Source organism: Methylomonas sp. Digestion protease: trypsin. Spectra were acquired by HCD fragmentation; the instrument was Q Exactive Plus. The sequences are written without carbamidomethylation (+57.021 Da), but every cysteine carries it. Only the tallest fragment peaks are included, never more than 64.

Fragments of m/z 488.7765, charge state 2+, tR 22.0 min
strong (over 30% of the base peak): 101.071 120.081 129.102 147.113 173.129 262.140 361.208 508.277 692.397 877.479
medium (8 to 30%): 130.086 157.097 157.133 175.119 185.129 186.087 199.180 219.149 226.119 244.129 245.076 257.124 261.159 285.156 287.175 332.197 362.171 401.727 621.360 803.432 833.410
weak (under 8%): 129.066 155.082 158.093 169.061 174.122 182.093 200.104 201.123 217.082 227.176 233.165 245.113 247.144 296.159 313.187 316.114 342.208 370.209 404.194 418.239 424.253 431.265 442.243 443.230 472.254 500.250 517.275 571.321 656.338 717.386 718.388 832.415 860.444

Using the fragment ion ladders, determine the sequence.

Taking the precursor at m/z 488.7765 with its charge of 2+, we get a neutral mass of 975.538 Da.

y ions read from the C-terminal end; the starting point is water plus a proton (19.018):
y1 147.113: +128.095 = K
y2 262.140: +115.027 = D
y3 361.208: +99.068 = V
y4 508.277: +147.069 = F
y5 621.360: +113.083 = L/I
y6 692.397: +71.037 = A
y8 877.479: +185.082 = a gap consistent with A + N, or G + Q
MH+ minus the last y ion: 99.07 = V

b ions: N-terminus first, starting mass one proton (1.007):
b ion 157.097: +156.090 = a gap consistent with R, or G + V
b ion 285.156: +128.059 = Q

From b 157.097, y 877.479 and the neutral mass: 57.02 = G

The peptide assignment is VGQALFVDK, for which the calculated mass is 975.539 Da. The mass differences alone cannot distinguish L from I.

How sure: secure, 99%
Peak assignments: Q immonium 101.071 | F immonium 120.081 | a2 129.102 | y1-NH3 130.086 | y1 147.113 | b2 157.097 | internal AL-CO 157.133 | internal GQ-CO 158.093 | internal AL 185.129 | internal GQ 186.087 | internal QA 200.104 | internal FV-CO 219.149 | internal LF-CO 233.165 | y2-H2O 244.129 | y2-NH3 245.113 | internal FV 247.144 | internal GQA 257.124 | internal LF 261.159 | y2 262.140 | b3 285.156 | internal QAL 313.187 | internal ALF 332.197 | y3 361.208 | internal FVD 362.171 | internal GQAL 370.209 | y7-H2O++ 401.727 | internal ALFV 431.265 | y4 508.277 | y5 621.360 | y6 692.397 | y7-NH3 803.432 | y8-NH3 860.444 | y8 877.479